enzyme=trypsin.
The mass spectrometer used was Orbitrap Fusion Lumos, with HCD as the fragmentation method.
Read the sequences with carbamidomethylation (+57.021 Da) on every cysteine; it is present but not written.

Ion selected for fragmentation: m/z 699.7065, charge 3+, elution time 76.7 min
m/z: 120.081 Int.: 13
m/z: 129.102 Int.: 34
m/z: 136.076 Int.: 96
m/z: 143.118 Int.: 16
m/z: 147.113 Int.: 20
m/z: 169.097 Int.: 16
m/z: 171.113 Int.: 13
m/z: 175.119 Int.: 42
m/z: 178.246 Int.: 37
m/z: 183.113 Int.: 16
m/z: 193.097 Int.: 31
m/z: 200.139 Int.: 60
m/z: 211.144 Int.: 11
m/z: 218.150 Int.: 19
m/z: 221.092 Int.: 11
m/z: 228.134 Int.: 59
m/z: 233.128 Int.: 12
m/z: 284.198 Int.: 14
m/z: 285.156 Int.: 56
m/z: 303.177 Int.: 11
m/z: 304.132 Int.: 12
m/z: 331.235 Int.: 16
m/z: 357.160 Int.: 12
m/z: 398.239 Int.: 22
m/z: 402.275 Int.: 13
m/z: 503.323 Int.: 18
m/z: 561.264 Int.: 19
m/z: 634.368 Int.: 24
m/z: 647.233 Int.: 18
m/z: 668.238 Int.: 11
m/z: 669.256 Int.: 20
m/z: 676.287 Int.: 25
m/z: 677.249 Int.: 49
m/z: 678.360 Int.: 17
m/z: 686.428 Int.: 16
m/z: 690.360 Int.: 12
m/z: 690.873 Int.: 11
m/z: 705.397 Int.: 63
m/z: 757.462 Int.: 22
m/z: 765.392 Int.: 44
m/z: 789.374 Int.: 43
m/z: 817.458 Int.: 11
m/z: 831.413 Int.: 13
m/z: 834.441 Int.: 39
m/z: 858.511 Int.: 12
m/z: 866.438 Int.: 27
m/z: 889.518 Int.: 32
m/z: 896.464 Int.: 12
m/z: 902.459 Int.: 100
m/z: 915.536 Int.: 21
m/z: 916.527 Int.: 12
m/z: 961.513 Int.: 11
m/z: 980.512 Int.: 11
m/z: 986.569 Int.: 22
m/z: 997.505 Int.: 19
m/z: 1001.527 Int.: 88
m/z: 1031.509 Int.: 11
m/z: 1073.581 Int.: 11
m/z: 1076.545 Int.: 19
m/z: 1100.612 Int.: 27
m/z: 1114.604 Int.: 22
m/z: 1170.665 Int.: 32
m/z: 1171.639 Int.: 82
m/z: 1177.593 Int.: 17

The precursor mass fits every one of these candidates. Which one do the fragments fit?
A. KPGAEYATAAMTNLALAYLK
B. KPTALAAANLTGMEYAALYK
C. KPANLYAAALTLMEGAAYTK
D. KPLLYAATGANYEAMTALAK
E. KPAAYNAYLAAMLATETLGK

KPLLYAATGANYEAMTALAK, labeled D. b and y ions matched to peaks: 2 for A, 2 for B, 2 for C, 14 for D and 1 for E.

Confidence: 0.99
Annotated peaks: y1 = 147.11 | y2 = 218.15 | y3 = 331.24 | y4 = 402.28 | y5 = 503.32 | y7 = 705.40 | y8 = 834.44 | y9 = 997.51 | b6 = 686.43 | b7 = 757.46 | b8 = 858.51 | b9 = 915.54 | b10 = 986.57 | b11 = 1100.61 | y1-H2O = 129.10 | y2-H2O = 200.14 | internal AMT = 304.13 | Y immonium = 136.08